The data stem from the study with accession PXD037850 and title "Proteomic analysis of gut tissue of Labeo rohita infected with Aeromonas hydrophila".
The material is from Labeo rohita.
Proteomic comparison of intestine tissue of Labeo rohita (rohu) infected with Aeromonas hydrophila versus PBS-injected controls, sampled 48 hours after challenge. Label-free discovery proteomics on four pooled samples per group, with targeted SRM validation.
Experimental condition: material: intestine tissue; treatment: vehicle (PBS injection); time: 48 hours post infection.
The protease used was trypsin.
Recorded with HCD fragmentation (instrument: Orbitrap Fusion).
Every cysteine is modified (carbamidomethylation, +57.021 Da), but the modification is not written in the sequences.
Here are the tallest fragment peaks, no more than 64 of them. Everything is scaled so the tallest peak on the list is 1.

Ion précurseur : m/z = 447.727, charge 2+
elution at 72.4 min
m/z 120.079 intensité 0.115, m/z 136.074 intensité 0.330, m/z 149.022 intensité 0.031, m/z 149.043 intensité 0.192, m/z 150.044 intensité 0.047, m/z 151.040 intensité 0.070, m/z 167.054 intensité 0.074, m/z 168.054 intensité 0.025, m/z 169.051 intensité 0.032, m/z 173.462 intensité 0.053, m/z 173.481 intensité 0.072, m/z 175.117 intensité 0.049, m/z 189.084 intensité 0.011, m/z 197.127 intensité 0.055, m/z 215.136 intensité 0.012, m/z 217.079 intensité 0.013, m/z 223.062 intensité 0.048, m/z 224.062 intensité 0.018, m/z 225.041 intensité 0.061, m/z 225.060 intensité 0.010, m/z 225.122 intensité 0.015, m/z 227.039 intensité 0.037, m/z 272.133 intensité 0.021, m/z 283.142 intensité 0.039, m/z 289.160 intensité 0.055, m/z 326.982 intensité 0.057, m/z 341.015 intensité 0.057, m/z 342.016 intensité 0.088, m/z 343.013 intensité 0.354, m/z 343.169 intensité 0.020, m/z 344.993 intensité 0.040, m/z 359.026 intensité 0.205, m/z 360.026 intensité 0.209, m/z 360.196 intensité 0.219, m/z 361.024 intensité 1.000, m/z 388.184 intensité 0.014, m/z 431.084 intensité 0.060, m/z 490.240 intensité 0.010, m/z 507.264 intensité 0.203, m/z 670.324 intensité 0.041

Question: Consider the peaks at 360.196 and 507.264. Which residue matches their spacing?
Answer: The gap comes to 147.068. The residue that fits is phenylalanine (F), residue mass 147.068.

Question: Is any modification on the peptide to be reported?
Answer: Yes, report cyclisation to pyroglutamate on the N-terminus.

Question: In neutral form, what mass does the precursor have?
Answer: (m/z − 1.00728) × 2 = 893.439 Da.

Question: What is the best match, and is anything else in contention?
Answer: (-17.03)-QLYFANR - 99%

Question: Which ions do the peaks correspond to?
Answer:
- imm(F), 120.079
- imm(Y), 136.074
- y1, 175.117
- a2, 197.127
- b2, 225.122
- y2-NH3, 272.133
- y2, 289.160
- y3-NH3, 343.169
- y3, 360.196
- b3, 388.184
- y4-NH3, 490.240
- y4, 507.264
- y5, 670.324

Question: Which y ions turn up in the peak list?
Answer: y1, y2, y3, y4 and y5.